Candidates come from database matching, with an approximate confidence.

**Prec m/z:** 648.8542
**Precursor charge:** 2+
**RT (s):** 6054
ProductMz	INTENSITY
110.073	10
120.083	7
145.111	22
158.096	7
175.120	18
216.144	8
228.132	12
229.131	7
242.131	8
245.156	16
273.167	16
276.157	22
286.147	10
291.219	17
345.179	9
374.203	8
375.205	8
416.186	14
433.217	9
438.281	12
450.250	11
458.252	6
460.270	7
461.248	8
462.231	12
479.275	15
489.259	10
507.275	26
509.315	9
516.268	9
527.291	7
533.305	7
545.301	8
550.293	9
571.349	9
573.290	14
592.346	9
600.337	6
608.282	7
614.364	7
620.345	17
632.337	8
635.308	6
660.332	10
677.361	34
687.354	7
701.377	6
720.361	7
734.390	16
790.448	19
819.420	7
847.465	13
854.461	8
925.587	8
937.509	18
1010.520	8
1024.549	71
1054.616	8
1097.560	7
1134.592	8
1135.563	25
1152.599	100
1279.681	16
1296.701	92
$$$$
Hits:
#1 (+144.10)-QSFIGGIFQR 0.99
Modifications: an iTRAQ 4-plex tag on the N-terminus; Formula: C57[13C]3H93N16[15N]O15; Calculated monoisotopic mass: 1295.7108 Da; Mass error: -13.1 ppm; Share of listed intensity explained: 44%; Bond coverage: 8 of 9; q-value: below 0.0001; Source protein: Outer membrane protein assembly factor BamC (DN052_08340, A0A2W1K378); Location: 300-309; Organism: Acidithiobacillus ferrooxidans; Order not shown by the fragments: F8-Q9
Marked peaks: 175.120 is y1, 450.250 is y3, 790.448 is y7, 937.509 is y8, 1024.549 is y9, 273.167 is b1, 507.275 is b3, 620.345 is b4, 677.361 is b5, 734.390 is b6, 847.465 is b7, 286.147 is y2-NH3, 433.217 is y3-NH3, 489.259 is b3-H2O, 660.332 is b5-NH3, 479.275 is a3, 1296.701 is p, 228.132 is int(IGG), 120.083 is immonium F

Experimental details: The sample was prepared from Acidithiobacillus ferrooxidans ATCC 53993. Enzymatic digestion was performed using trypsin. MS used: TripleTOF 5600.